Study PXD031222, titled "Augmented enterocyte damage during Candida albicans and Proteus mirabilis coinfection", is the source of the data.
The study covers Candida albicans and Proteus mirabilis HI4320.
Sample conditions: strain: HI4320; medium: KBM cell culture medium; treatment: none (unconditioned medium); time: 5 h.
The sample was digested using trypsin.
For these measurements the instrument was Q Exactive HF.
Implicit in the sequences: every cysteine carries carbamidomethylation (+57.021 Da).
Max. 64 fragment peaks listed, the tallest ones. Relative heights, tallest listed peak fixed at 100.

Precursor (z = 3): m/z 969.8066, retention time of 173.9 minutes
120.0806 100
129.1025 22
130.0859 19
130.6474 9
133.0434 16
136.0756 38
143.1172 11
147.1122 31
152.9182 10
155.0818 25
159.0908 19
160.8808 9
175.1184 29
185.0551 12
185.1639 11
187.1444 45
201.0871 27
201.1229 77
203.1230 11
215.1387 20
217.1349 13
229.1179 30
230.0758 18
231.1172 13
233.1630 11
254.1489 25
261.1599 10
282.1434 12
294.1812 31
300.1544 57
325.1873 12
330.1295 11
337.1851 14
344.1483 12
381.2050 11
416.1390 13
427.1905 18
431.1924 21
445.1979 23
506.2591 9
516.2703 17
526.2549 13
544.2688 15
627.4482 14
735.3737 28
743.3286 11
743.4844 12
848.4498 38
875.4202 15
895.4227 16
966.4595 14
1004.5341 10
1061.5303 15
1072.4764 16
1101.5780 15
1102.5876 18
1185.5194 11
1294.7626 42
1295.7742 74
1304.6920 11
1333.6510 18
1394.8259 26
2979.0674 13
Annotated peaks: {"imm(F)": 120.0806, "y1-H2O": 129.1025, "y1-NH3": 130.0859, "imm(C(cam))": 133.0434, "y1": 147.1122, "a2": 187.1444, "b2": 215.1387, "PGV internal": 254.1489, "ADI internal": 300.1544, "DDV internal": 330.1295, "NDAD internal": 416.1390, "b4-H2O": 427.1905, "b4": 445.1979, "y4": 506.2591, "b5-H2O": 526.2549, "b5": 544.2688, "y6": 735.3737, "y7": 848.4498, "y9": 1004.5341, "b10": 1072.4764, "y10": 1101.5780, "y10 isotope": 1102.5876}
Hits: {"TLDDVINDADIFLGCSGPGVLTQEMVK": "very likely, 90%"}
Mods: only the fixed ones | Elemental formula: C125H203N31O44S2 | Precursor mass error: -2.1 ppm | Explained intensity: 41% | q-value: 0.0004 | From protein: NADP-dependent malic enzyme (maeB, B4EY66) | Observed mass: 2906.398 Da | Residues the ladder does not order: T1-L2, I6-D10, I11-G17, G19-V20, T22-Q23, E24-V26